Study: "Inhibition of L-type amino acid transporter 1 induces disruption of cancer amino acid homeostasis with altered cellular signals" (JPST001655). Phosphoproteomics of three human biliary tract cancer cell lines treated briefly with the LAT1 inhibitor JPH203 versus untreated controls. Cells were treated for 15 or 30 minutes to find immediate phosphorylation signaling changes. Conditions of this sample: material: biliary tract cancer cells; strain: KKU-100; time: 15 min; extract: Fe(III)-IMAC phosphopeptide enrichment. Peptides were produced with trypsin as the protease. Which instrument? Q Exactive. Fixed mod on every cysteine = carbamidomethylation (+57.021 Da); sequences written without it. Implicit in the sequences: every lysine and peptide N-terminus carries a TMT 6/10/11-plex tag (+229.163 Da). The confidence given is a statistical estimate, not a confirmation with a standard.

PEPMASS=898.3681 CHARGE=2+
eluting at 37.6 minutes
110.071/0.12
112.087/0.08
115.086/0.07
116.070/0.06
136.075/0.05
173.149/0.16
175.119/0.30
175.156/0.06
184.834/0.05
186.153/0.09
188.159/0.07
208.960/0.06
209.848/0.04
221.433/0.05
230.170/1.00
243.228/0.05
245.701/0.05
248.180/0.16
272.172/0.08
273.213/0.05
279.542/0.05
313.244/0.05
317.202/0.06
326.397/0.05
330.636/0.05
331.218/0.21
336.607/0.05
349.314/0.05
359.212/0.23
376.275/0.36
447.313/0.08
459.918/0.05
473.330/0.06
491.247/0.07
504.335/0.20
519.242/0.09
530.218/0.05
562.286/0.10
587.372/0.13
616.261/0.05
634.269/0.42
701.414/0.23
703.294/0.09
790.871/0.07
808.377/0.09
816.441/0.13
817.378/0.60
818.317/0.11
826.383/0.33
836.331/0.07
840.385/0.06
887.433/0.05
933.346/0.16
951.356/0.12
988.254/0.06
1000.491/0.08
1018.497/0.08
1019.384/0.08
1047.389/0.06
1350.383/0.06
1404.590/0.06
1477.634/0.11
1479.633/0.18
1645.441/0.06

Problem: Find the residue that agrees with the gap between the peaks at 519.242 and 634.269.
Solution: Difference 115.027, in line with aspartate (D) (residue mass 115.027).

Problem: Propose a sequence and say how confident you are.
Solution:
1. ECDS(+79.97)DDNM(+15.99)GAK 99%

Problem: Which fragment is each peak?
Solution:
- whole tag, 230.170
- a1, 331.218
- b1, 359.212
- y1, 376.275
- y2, 447.313
- a2, 491.247
- y3, 504.335
- b2, 519.242
- y4-CH4SO, 587.372
- b3-H2O, 616.261
- b3, 634.269
- y5-CH4SO, 701.414
- b4-H3PO4, 703.294
- y6-CH4SO, 816.441
- b5-H3PO4, 818.317
- b6-H3PO4, 933.346
- b7-H3PO4, 1047.389

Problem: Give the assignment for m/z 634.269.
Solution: m/z 634.269, ion b3, the first 3 residues (ECD), charge 1+.